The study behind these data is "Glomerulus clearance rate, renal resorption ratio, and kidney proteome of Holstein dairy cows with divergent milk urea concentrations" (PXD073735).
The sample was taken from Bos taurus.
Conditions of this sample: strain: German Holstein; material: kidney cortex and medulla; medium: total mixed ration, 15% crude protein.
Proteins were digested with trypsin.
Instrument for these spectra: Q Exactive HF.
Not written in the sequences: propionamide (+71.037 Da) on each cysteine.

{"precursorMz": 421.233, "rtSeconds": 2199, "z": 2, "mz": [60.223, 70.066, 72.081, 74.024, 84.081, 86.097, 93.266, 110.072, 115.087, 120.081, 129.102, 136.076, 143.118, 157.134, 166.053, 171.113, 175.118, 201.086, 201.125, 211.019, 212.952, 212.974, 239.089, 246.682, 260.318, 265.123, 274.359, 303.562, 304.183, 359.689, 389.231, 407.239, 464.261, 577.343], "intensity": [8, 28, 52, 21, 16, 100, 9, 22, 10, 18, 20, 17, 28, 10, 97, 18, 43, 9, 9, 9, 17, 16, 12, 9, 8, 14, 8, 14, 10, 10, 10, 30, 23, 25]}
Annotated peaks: 166.05 -> y1+ +M(ox), 265.12 -> y2+ +V, 171.11 -> b2+ +AV, 407.24 -> b4+ +VH, 464.26 -> b5+ +G, 577.34 -> b6+ +I, 201.13 -> y2-CH4SO+, 389.23 -> b4-H2O+, 143.12 -> a2+, 72.08 -> imm. V, 86.10 -> imm. L/I, 110.07 -> imm. H
First choice: AVVHGIVM(ox)
ID confidence: 99%
Modifications: oxidation on M8 | Calculated monoisotopic mass: 840.4528 Da | Matched intensity: 57% | Backbone bonds with an ion: 5 of 7 | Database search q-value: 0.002 | Protein match: NPC intracellular cholesterol transporter 2 (NPC2, P79345) | Species: Bos taurus | Termini: one end was not made by the enzyme | Stretches of unproven order: A1-V2, V3-H4